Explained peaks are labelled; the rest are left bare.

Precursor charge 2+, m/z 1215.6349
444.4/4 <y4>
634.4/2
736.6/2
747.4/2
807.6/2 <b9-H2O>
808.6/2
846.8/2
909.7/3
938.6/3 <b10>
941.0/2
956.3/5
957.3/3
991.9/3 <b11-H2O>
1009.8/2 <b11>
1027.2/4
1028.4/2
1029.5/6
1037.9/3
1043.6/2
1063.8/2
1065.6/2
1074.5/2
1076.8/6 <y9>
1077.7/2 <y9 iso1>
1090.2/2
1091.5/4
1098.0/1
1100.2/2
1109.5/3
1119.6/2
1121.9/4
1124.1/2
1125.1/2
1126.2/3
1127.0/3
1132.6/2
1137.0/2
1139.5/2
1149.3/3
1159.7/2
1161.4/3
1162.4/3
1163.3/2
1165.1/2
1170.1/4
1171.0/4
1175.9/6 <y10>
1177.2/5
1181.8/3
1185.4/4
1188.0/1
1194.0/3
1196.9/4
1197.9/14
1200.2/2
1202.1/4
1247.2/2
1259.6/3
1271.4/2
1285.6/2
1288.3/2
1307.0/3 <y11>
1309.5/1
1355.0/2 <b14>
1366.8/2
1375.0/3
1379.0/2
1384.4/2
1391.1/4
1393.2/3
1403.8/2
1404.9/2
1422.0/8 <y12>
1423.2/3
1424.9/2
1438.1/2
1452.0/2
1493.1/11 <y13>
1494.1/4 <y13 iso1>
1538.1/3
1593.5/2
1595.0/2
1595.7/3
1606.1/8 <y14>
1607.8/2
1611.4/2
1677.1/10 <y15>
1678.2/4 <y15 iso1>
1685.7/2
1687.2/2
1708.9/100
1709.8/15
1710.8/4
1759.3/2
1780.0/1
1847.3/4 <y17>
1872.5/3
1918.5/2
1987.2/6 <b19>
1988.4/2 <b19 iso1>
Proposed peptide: ENGVIAGIALADMVFQELDPSLK
Conf.: 99%
Chemical formula: C108H176N26O35S
Error: +1.7 ppm
Intensity explained: 22%
Bond coverage: 9 of 22
From protein: Nicotinate-nucleotide pyrophosphorylase [carboxylating] (SELMODRAFT_229197, D8S6B4)
Organism: Selaginella moellendorffii
Order not fixed by the main ion series: E1-A6, G7-I8, F15-D19, P20-K23

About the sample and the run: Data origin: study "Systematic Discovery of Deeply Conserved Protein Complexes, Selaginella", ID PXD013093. The sample under study is from Selaginella moellendorffii. Experimental condition: run type: fraction series; material: green tissue; extract: native protein extract, size exclusion chromatography; fraction: SEC fraction 26. Digestion of the proteins employed trypsin. The peptides were measured on Orbitrap Fusion Lumos. Fragment masses are of low resolution, good to about 0.5 m/z.